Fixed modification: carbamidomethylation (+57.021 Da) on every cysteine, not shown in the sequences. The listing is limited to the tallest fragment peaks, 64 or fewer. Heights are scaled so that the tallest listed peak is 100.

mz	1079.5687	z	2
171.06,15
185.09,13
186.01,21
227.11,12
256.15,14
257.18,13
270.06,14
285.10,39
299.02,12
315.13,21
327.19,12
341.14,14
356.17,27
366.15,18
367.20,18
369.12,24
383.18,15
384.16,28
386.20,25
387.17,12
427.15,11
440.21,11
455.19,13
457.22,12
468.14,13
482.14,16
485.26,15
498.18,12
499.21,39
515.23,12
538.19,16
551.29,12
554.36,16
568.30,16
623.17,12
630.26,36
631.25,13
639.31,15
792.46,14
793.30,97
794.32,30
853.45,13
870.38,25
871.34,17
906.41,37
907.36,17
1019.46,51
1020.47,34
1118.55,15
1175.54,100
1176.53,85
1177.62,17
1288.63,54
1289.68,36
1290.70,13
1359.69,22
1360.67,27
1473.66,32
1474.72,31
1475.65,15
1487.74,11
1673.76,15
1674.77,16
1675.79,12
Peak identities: 171.06 b2, 256.15 y2, 285.10 b3, 356.17 b4, 366.15 y3-H2O, 367.20 y3-NH3, 384.16 y3, 457.22 a5, 468.14 b5-NH3, 482.14 y4-NH3, 485.26 b5, 499.21 y4, 630.26 y5, 631.25 y5 isotope, 793.30 y6, 794.32 y6 isotope, 853.45 b9-NH3, 870.38 b9, 871.34 b9 isotope, 906.41 y7, 907.36 y7 isotope, 1019.46 y8, 1020.47 y8 isotope, 1118.55 y9, 1175.54 y10, 1176.53 y10 isotope, 1288.63 y11, 1289.68 y11 isotope, 1359.69 y12, 1473.66 y13, 1474.72 y13 isotope, 1673.76 y15, 1674.77 y15 isotope
Peptide: VANAESLNAIGVLIYMDQTK(+8.01)
Confidence in the match: 99%
Modified residues: a heavy SILAC label on K20
Calculated mass: 2157.1231 Da
Precursor error: -0.1 ppm
Intensity explained: 69%
Bond coverage: 16 of 19
Source protein: Transferrin receptor protein 1 (TFRC, P02786)
Residues: 268-287
Organism: Homo sapiens

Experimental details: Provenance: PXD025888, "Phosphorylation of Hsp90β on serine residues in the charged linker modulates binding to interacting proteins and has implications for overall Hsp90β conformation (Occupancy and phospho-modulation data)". In terms of species, the sample is from Homo sapiens. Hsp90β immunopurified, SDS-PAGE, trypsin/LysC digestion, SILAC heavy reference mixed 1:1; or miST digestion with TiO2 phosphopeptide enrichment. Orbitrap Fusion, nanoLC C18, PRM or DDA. Acquired on Orbitrap Fusion. Fragment tolerance: 0.5 m/z.